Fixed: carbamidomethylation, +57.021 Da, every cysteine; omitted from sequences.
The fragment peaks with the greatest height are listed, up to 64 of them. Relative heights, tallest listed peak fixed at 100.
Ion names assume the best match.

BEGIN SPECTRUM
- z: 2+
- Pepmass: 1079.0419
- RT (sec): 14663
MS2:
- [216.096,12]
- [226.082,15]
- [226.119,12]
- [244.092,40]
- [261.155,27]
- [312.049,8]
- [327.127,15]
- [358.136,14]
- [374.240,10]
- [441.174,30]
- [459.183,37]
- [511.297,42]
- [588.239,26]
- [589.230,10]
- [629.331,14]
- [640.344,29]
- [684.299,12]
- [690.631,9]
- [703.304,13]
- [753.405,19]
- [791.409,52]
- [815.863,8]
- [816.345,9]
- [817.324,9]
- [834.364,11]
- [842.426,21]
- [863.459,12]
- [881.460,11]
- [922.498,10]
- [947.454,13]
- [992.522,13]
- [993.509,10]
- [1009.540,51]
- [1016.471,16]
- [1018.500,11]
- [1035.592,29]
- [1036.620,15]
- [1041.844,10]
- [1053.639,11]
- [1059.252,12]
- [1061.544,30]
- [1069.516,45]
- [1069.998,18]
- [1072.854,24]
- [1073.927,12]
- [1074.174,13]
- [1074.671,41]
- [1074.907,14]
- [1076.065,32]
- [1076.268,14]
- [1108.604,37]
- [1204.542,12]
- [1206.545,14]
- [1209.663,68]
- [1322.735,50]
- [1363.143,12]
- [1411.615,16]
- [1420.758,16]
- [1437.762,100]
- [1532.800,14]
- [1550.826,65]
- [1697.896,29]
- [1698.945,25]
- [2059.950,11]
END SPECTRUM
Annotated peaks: y(2) 261.155; y(3) 374.240; y(4) 511.297; y(5) 640.344; y(8) 1009.540; y(9) 1108.604; y(10) 1209.663; y(11) 1322.735; y(12) 1437.762; y(13) 1550.826; y(14) 1697.896; b(2) 244.092; b(3) 358.136; b(4) 459.183; b(7) 834.364; b(8) 947.454; y(7)-H2O 863.459; y(8)-NH3 992.522; y(12)-NH3 1420.758; b(2)-H2O 226.082; b(4)-H2O 441.174; b(5)-H2O 588.239; b(5)-NH3 589.230; b(7)-H2O 816.345; b(7)-NH3 817.324; a(2) 216.096
What it could be:
1) NENTFLDLTVQQIEHLNK with an M+1 precursor | 90%
Modifications: none | Theoretical neutral mass: 2155.0909 Da | Intensity explained: 54% | Source protein: UTP--glucose-1-phosphate uridylyltransferase (UGP2, Q16851) | Taxon: Homo sapiens | Order taken from the database: N1-E2, Q11-I13, N17-K18

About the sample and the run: This sample is of Homo sapiens origin. Recorded for this sample: material: cell lysate tryptic digest; method: 1D RP UHPLC-MS/MS, 360 min gradient. For digestion, trypsin was used. Precursors were fragmented using HCD.